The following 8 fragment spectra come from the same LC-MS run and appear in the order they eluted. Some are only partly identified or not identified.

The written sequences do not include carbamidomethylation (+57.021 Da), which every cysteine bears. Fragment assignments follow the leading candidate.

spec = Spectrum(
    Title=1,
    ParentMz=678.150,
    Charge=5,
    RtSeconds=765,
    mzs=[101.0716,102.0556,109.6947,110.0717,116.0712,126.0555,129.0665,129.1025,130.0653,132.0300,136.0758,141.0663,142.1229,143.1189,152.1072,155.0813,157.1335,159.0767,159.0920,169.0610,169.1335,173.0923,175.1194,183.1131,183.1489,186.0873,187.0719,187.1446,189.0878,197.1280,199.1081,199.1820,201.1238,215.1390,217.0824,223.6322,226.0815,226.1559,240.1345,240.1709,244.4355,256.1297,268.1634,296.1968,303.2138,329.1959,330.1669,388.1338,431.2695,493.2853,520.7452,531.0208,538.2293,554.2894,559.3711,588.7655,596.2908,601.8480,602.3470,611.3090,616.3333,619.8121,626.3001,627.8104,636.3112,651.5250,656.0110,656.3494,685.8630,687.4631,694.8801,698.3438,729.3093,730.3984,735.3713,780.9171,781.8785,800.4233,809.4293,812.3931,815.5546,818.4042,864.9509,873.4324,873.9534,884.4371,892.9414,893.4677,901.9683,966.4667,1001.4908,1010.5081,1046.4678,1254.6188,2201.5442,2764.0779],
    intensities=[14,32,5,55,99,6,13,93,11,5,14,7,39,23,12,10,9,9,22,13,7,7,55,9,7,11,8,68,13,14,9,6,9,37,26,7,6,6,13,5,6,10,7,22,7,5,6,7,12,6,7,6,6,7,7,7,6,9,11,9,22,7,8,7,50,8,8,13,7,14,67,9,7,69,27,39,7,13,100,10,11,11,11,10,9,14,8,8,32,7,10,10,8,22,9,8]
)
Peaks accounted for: 175.12 y1 +R, 303.21 y2 +K, 431.27 y3 +Q, 559.37 y4 +K, 687.46 y5 +K, 815.55 y6 +K, 601.85 y9^2 +EEE, 694.88 y11^2 +GE, 730.40 y12^2 +A, 780.92 y13^2 +T, 809.43 y14^2 +G, 901.97 y16^2 +GQ, 215.14 b2 +LT, 1254.62 b12, 627.81 b12^2, 685.86 y11-18^2, 800.42 y14-18^2, 864.95 y15-17^2, 893.47 y16-17^2, 1001.49 y18-17^2, 197.13 b2-18, 296.20 b3-18, 812.39 b16-17^2, 187.14 a2, 330.17 int(TVE), 388.13 int(EEE), 554.29 int(PKQEA), 101.07 immonium Q, 102.06 immonium E, 602.35 y9^2 iso1
Best match: LTVENSPKQEAGISEGQGTAGEEEEKKKQKR selected as M+1
Est. probability: 0.90
Backbone bonds with an ion: 14 of 30
Species: Homo sapiens

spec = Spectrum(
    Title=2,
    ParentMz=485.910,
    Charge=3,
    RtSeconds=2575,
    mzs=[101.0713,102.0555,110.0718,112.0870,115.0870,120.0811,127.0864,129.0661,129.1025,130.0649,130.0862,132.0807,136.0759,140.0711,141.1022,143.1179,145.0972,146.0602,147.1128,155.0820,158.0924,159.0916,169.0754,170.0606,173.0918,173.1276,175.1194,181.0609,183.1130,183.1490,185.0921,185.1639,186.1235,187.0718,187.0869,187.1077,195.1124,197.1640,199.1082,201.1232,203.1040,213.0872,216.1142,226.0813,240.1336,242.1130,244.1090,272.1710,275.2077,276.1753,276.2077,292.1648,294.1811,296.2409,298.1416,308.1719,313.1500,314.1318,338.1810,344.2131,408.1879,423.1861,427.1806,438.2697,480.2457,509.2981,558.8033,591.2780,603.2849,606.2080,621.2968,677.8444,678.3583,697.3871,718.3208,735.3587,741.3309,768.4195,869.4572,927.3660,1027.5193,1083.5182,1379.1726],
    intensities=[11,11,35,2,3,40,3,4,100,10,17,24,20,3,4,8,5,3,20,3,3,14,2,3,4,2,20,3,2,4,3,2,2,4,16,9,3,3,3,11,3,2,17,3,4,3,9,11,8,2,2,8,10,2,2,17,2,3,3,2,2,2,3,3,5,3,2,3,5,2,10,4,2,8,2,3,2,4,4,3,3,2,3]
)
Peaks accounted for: 147.11 y1 +K, 275.21 y2 +K, 438.27 y3 +Y, 509.30 y4 +A, 697.39 y6 +TS, 768.42 y7 +A, 869.46 y8 +T, 244.11 b2 +GW, 129.10 y1-18, 130.09 y1-17, 741.33 b7-18, 216.11 a2, 423.19 int(TSAY), 136.08 immonium Y, 159.09 immonium W
Best match: GWQ(+0.98)DVTATSAYKK
Est. probability: 0.80
Competing matches: GWQDVTATSAYKK selected as M+1 0.15
A deamidated peptide is hard to tell from a heavier isotope of the unmodified one.
Species: Homo sapiens

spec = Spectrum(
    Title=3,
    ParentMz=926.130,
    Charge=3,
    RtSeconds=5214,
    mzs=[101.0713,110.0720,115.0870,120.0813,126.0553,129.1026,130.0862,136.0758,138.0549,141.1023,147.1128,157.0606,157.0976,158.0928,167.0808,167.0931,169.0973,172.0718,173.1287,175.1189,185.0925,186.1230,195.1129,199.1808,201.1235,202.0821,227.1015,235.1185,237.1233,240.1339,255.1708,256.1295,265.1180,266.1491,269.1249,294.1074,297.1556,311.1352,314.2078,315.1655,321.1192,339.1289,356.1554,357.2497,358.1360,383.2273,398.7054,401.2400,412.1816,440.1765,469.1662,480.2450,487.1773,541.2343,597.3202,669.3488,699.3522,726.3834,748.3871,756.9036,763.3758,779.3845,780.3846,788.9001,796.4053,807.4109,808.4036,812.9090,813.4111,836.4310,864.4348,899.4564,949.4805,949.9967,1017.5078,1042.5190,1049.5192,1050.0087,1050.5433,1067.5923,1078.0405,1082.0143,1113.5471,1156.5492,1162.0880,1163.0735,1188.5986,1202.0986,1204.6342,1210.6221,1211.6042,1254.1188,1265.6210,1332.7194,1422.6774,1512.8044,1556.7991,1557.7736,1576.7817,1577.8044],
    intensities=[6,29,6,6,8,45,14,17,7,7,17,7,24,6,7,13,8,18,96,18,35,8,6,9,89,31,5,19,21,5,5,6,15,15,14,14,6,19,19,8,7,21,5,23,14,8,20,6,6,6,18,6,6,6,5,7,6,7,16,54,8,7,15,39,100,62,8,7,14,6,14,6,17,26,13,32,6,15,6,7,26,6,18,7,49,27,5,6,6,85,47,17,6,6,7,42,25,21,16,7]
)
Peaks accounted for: 175.12 y1 +R, 699.35 y9, 796.41 y10 +P, 398.71 y10^2, 1265.62 y14, 1556.80 y17 +PPP, 949.48 y20^2 +GQR, 1042.52 y22^2 +GE, 1078.04 y23^2 +A, 1113.55 y24^2 +A, 1162.09 y25^2 +P, 1210.62 y26^2 +P, 1254.12 y27^2 +S, 172.07 b2 +GN, 269.12 b3 +P, 356.16 b4 +S, 158.09 y1-17, 779.38 y10-17, 1202.10 y26-17^2, 339.13 b4-17, 240.13 int(PAA), 266.15 int(PPA), 297.16 int(PAAG), 101.07 immonium Q, 780.38 y10-17 iso1
Best match: GNPSPPAAGEGQRPPPPLCVPGGGGGAPAR selected as M+1
Est. probability: 0.90
Backbone bonds with an ion: 13 of 29
Species: Homo sapiens

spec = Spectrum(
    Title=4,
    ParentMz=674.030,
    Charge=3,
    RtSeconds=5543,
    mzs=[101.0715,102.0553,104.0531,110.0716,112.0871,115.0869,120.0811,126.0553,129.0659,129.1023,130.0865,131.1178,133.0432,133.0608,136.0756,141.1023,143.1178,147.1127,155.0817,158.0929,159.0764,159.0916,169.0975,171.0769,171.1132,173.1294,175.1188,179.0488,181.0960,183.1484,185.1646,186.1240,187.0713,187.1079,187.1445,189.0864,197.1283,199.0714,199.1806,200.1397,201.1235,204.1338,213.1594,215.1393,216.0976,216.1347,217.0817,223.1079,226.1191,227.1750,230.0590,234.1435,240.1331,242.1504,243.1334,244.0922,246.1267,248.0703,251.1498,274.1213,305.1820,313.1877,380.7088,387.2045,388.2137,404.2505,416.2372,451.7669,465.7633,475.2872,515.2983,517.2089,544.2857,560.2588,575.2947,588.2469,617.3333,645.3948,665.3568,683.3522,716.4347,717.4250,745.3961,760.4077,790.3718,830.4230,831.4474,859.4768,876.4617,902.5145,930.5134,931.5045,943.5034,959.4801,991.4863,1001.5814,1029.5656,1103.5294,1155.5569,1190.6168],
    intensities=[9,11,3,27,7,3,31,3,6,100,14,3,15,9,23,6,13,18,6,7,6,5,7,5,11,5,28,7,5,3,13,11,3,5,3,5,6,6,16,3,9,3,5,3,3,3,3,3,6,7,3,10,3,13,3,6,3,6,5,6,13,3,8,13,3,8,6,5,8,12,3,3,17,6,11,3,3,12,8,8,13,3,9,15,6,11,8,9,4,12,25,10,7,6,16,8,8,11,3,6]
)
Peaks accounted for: 147.11 y1 +K, 234.14 y2 +S, 305.18 y3 +A, 404.25 y4 +V, 475.29 y5 +A, 716.43 y8 +AGI, 876.46 y9 +C, 991.49 y10 +N(+0.98), 186.12 b2 +GK, 760.41 b7, 380.71 b7^2, 859.48 b8 +V, 930.51 b9 +A, 465.76 b9^2, 515.30 b10^2 +V, 129.10 y1-18, 130.09 y1-17, 216.13 y2-18, 169.10 b2-17, 158.09 b3-18^2, 902.51 a9, 242.15 int(AGI), 313.19 int(AGIA), 112.09 immonium R-17, 120.08 immonium F, 133.04 immonium C(cam)
Best match: GKFGRVDVAVN(+0.98)CAGIAVASK
Est. probability: 0.85
Competing matches: GKFGRVDVAVNCAGIAVASK selected as M+1 0.15
A deamidated peptide is hard to tell from a heavier isotope of the unmodified one.
Backbone bonds with an ion: 12 of 19
Species: Homo sapiens

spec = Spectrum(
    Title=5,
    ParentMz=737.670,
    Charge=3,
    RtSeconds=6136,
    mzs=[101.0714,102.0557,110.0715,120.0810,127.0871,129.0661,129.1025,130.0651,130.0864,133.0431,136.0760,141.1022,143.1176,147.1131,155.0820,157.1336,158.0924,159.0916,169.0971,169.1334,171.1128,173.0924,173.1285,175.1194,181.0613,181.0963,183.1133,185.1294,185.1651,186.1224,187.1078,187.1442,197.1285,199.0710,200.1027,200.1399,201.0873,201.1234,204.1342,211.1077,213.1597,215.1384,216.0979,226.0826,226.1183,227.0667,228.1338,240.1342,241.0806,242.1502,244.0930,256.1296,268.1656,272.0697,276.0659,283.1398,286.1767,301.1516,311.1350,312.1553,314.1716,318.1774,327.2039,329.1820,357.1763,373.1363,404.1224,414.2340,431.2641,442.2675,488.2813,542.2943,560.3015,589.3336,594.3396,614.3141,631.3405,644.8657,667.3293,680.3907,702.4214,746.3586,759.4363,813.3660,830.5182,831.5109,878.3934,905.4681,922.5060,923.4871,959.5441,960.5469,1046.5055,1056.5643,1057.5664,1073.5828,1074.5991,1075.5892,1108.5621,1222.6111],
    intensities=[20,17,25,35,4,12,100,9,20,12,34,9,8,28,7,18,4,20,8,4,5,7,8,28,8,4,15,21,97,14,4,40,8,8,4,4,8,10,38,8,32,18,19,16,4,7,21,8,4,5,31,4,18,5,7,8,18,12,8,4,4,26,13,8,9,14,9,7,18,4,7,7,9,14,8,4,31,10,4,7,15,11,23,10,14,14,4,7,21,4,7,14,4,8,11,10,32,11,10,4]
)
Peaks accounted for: 147.11 y1 +K, 204.13 y2 +G, 318.18 y3 +N, 431.26 y4 +L, 560.30 y5 +E, 631.34 y6 +A, 759.44 y7 +K, 922.51 y8 +Y, 1108.56 y9 +W, 1222.61 y10 +N, 878.39 y14^2, 213.16 b2 +VL, 327.20 b3 +N, 129.10 y1-18, 130.09 y1-17, 186.12 y2-18, 187.11 y2-17, 301.15 y3-17, 414.23 y4-17, 542.29 y5-18, 614.31 y6-17, 905.47 y8-17, 667.33 y11-18^2, 185.17 a2, 314.17 int(AEL), 329.18 int(KAE), 357.18 int(LNE), 373.14 int(NEE), 442.27 int(KAEL), 102.06 immonium E, 133.04 immonium C(cam), 136.08 immonium Y, 159.09 immonium W
Best match: VLNEECDQ(+0.98)NWYKAELNGK
Est. probability: 0.65
Competing matches: VLNEECDQNWYKAELNGK selected as M+1 0.10; VLN(+0.98)EECDQNWYKAELNGK 0.10; VLNEECDQN(+0.98)WYKAELNGK 0.10
Species: Homo sapiens

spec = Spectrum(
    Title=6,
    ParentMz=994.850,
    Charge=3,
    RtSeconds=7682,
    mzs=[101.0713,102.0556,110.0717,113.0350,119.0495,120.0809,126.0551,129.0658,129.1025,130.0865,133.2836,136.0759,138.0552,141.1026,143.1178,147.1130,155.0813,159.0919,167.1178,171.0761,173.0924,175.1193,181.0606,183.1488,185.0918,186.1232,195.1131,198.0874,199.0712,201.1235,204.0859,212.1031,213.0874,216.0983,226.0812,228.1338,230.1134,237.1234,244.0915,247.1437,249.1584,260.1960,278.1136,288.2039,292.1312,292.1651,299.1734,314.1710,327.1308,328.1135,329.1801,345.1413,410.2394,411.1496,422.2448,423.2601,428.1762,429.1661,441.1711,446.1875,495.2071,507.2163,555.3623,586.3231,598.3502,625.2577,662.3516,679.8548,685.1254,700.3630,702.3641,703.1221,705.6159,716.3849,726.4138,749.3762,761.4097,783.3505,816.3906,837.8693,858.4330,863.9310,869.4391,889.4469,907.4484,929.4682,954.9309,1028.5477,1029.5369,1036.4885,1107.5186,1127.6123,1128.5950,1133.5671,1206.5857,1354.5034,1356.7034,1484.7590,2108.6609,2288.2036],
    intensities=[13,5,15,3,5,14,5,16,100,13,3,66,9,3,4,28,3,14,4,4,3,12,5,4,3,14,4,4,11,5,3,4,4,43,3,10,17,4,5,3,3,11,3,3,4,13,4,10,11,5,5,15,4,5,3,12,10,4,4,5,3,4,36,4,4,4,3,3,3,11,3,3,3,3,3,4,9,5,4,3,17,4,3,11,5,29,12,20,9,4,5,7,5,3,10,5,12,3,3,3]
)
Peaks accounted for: 147.11 y1 +K, 260.20 y2 +I, 423.26 y3 +Y, 586.32 y4 +Y, 700.36 y5 +N, 858.43 y7 +GT, 929.47 y8 +A, 1028.55 y9 +V, 1127.61 y10 +V, 1356.70 y12 +TQ, 216.10 b2 +TN, 345.14 b3 +E, 446.19 b4 +T, 907.45 b8, 1036.49 b9 +E, 1107.52 b10 +A, 1206.59 b11 +V, 749.38 b13^2 +QY, 863.93 b15^2 +KT, 129.10 y1-18, 130.09 y1-17, 1029.54 y18-17^2, 198.09 b2-18, 199.07 b2-17, 327.13 b3-18, 328.11 b3-17, 428.18 b4-18, 429.17 b4-17, 889.45 b8-18, 129.07 int(AG), 186.12 int(GK), 212.10 int(TQ-18), 226.08 int(NE-18), 228.13 int(VQ), 230.11 int(TQ), 244.09 int(NE), 278.11 int(NY), 292.17 int(YK), 314.17 int(LEA), 329.18 int(TQV), 101.07 immonium Q, 102.06 immonium E, 136.08 immonium Y
Best match: TNETYGKLEAVQYKTQVVAGTNYYIK selected as M+1
Est. probability: 0.90
Backbone bonds with an ion: 19 of 25
Species: Homo sapiens

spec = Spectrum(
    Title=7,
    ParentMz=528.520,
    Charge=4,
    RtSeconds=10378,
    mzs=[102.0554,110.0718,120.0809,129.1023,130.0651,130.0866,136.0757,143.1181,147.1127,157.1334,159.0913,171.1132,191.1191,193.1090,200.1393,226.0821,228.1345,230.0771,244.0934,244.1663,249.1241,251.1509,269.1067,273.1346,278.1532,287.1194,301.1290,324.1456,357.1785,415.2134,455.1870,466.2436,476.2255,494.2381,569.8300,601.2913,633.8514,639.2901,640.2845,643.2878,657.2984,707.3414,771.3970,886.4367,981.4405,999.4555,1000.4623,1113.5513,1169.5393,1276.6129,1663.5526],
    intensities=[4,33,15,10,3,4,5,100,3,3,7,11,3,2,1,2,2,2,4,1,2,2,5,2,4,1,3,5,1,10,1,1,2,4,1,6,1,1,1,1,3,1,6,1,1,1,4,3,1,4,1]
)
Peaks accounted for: 147.11 y1 +K, 278.15 y2 +M, 415.21 y3 +H, 601.29 y4 +W, 771.40 y6 +GL, 1000.46 y8 +ND, 1113.55 y9 +L, 1276.61 y10 +Y, 707.34 y11^2 +H, 171.11 b2 +GI, 228.13 b3 +G, 129.10 y1-18, 130.09 y1-17, 143.12 a2, 200.14 a3, 226.08 int(EN-18), 230.08 int(ND), 244.09 int(EN), 251.15 int(IH), 269.11 int(HM), 273.13 int(HY-28), 301.13 int(HY), 324.15 int(WH), 357.18 int(IEN), 455.19 int(WHM), 494.24 int(ENIH), 102.06 immonium E, 110.07 immonium H, 136.08 immonium Y, 159.09 immonium W
Best match: GIGIENIHYLNDGLWHMK selected as M+1
Est. probability: 0.90
Backbone bonds with an ion: 11 of 17

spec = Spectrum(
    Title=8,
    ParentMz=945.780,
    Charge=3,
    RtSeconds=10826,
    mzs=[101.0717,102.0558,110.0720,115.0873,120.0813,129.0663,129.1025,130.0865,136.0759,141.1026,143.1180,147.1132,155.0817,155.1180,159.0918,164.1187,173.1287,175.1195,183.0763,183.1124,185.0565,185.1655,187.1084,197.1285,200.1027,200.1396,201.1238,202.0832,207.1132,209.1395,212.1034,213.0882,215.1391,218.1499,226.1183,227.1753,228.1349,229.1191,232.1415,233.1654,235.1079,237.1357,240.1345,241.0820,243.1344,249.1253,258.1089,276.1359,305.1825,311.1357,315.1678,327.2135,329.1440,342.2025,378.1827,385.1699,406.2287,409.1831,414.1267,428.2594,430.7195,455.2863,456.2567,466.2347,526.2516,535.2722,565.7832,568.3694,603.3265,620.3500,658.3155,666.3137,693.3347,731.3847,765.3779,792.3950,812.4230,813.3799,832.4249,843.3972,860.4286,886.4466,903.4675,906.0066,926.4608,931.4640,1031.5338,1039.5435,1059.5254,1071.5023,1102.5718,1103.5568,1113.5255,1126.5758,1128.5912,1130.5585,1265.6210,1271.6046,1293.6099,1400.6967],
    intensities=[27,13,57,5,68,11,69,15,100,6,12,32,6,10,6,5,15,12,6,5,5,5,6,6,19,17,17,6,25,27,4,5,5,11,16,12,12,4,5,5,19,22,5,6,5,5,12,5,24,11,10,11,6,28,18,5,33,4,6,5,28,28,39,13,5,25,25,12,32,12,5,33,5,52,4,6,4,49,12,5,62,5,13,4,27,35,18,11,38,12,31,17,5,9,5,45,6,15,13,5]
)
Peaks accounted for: 147.11 y1 +K, 218.15 y2 +A, 305.18 y3 +S, 406.23 y4 +T, 535.27 y5 +E, 666.31 y6 +M, 813.38 y7 +F, 926.46 y8 +L, 1039.54 y9 +L, 1126.58 y10 +S, 327.21 b3 +RAV, 456.26 b4 +E, 603.33 b5 +F, 731.38 b6 +Q, 860.43 b7 +E, 430.72 b7^2, 931.46 b8 +A, 466.23 b8^2, 1059.53 b9 +Q, 1130.56 b10 +A, 565.78 b10^2, 1293.61 b11 +Y, 129.10 y1-18, 130.09 y1-17, 200.14 y2-18, 201.12 y2-17, 843.40 b7-17, 1113.53 b10-17, 428.26 a4, 903.47 a8, 1031.53 a9, 1265.62 a11, 200.10 int(AQ), 202.08 int(NS), 207.11 int(AY-28), 227.18 int(LL), 229.12 int(VE), 235.11 int(AY), 258.11 int(QE), 276.14 int(FQ), 311.14 int(QEA-18), 315.17 int(NSL), 329.14 int(QEA), 101.07 immonium Q, 102.06 immonium E, 120.08 immonium F, 136.08 immonium Y
Best match: RAVEFQEAQAYADDNSLLFMETSAK selected as M+1
Est. probability: 0.70
Competing matches: RAVEFQEAQAYADDN(+0.98)SLLFMETSAK 0.20
A deamidated peptide is hard to tell from a heavier isotope of the unmodified one.
Species: Homo sapiens

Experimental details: Source species: Homo sapiens. The sample: material: peripheral blood mononuclear cells; treatment: untreated control; extract: cytoplasmic proteins; method: LC-MS/MS, Q Exactive. The sample was digested using trypsin. Precursors were fragmented using HCD.